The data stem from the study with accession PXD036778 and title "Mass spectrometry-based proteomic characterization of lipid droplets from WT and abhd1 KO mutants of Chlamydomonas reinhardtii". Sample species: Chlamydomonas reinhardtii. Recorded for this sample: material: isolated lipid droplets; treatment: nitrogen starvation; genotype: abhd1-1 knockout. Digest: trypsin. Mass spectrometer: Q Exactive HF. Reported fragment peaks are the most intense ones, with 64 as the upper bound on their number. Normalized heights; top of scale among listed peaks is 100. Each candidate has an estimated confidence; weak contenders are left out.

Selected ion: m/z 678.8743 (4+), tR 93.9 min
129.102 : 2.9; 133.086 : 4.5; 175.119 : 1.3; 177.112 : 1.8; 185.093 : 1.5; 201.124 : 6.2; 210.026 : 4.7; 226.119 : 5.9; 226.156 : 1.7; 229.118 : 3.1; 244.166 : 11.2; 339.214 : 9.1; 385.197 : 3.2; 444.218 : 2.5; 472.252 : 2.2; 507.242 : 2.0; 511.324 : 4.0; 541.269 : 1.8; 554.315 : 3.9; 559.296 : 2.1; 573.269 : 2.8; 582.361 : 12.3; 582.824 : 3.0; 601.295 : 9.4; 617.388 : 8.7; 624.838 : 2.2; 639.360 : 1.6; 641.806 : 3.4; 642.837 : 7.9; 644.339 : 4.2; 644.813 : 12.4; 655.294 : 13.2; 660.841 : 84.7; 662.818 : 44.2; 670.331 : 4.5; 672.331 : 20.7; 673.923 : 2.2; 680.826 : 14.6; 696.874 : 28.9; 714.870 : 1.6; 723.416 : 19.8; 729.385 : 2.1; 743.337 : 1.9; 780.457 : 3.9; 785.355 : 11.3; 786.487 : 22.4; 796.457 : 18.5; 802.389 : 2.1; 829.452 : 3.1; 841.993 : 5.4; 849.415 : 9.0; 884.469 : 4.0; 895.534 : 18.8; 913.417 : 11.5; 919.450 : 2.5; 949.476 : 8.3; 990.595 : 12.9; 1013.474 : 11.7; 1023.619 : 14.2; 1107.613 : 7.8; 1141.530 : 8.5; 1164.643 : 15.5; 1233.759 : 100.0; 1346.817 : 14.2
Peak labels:
ion	m/z
y1-H2O	129.10
a2	201.12
internal QP	226.12
y2-H2O	226.16
b2	229.12
y2	244.17
b7^2	385.20
internal DTRA	444.22
b9^2	507.24
y5	511.32
y6	582.36
b5	601.30
y12^2	617.39
a6	644.34
b6	672.33
y13^2	673.92
y15^2	786.49
y8	796.46
y16-NH3^2	841.99
b8-NH3	849.42
y9	895.53
b9-CH4SO	949.48
b9	1013.47
y10	1023.62
b10	1141.53
y12	1233.76
Suggested sequence: VEDTRAPPM[+15.9949]QPQLPLKVVDAGPLPK (very strong, 99%)
Formula: C121H202N32O36S | Theoretical neutral mass: 2711.4680 Da | Explained intensity: 46% | Cleavages seen: 14 of 24 | From protein: Phosphodiesterase (CHLRE_13g603000v5, A0A2K3D180) | Measured neutral mass: 2711.468 Da | Residues the ladder does not order: V1-E2, D3-R5, P8-M9, P11-Q12, P14-L15, V18-D19, G21-L23, P24-K25